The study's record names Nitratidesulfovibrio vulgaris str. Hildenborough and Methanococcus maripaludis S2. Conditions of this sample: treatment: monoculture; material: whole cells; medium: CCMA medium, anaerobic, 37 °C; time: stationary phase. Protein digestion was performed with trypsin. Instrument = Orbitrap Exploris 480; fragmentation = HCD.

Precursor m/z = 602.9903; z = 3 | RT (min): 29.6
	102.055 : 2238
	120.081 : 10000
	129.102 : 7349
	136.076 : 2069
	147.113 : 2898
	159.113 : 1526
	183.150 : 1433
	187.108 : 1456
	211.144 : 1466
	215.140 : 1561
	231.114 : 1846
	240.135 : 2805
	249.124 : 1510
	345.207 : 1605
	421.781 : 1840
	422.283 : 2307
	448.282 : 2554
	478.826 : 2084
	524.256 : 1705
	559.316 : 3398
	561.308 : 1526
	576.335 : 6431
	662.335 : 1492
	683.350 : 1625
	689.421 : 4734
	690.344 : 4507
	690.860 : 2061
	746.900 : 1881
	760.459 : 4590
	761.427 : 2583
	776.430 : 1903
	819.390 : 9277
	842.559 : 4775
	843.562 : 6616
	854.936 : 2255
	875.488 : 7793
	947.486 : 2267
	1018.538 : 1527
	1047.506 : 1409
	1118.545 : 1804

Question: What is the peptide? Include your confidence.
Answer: FGDKIEEIDAIQSTIK
How sure: 99%
Alternative assignments: none close

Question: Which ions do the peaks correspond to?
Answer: 147.113 is y1; 448.282 is y4; 576.335 is y5; 689.421 is y6; 760.459 is y7; 875.488 is y8; 559.316 is y10^2; 561.308 is b5; 690.344 is b6; 819.390 is b7; 1047.506 is b9; 524.256 is b9^2; 1118.545 is b10; 129.102 is y1-18; 215.140 is internal TI; 102.055 is imm E; 120.081 is imm F